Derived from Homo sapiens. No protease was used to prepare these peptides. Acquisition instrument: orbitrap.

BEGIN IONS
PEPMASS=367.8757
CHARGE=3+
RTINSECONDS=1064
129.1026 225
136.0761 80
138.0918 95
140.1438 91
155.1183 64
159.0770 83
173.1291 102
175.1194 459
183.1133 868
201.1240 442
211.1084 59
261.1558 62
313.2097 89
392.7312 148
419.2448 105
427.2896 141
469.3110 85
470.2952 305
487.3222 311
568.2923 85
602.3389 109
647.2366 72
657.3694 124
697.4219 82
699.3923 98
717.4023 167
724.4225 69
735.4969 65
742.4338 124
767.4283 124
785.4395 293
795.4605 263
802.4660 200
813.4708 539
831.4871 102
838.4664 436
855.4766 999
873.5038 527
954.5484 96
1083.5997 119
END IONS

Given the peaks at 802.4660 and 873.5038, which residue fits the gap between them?
It works out to 71.0378, which fits alanine (A) (residue mass 71.0371).

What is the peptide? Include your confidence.
EVASIDRRR - 99%

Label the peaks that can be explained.
int. AS: 159.0770
y1: 175.1194
a2: 201.1240
b2-H2O: 211.1084
y2-H2O: 313.2097
y6-H2O++: 392.7312
y3-H2O: 469.3110
y3-NH3: 470.2952
y3: 487.3222
y5-H2O: 697.4219
y6-NH3: 785.4395
y6: 802.4660
y7: 873.5038

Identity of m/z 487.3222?
m/z 487.3222 is assigned as y3, that is, the last 3 residues (RRR), charge 1+.

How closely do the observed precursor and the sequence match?
The theoretical m/z is 367.8756, which gives an error of +0.2 ppm.

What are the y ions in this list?
y1, y3, y6 and y7.

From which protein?
AT-rich interactive domain-containing protein 4B (ARID4B, Q4LE39), residues 1253 to 1261.